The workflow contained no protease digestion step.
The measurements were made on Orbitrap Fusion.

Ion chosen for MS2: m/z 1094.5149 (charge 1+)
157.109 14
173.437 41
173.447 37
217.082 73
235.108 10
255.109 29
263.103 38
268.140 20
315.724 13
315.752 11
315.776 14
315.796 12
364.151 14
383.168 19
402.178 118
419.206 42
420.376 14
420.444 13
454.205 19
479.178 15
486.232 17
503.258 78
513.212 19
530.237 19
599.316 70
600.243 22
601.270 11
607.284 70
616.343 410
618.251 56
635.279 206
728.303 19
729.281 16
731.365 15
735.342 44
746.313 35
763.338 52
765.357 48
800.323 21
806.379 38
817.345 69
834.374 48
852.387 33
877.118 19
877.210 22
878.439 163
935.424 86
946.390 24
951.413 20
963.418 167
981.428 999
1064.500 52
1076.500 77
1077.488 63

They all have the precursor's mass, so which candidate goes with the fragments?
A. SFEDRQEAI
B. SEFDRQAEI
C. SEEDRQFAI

The answer is SEFDRQAEI, option B.

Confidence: almost certain
Peak identities: {"616.343": "y5", "731.365": "y6", "878.439": "y7", "217.082": "b2", "364.151": "b3", "479.178": "b4", "635.279": "b5", "763.338": "b6", "834.374": "b7", "963.418": "b8", "599.316": "y5-NH3", "618.251": "b5-NH3", "746.313": "b6-NH3", "817.345": "b7-NH3", "946.390": "b8-NH3", "607.284": "a5", "735.342": "a6", "806.379": "a7", "935.424": "a8", "1076.500": "prec-H2O", "1077.488": "prec-NH3", "235.108": "int. FD-CO", "263.103": "int. FD", "419.206": "int. FDR"}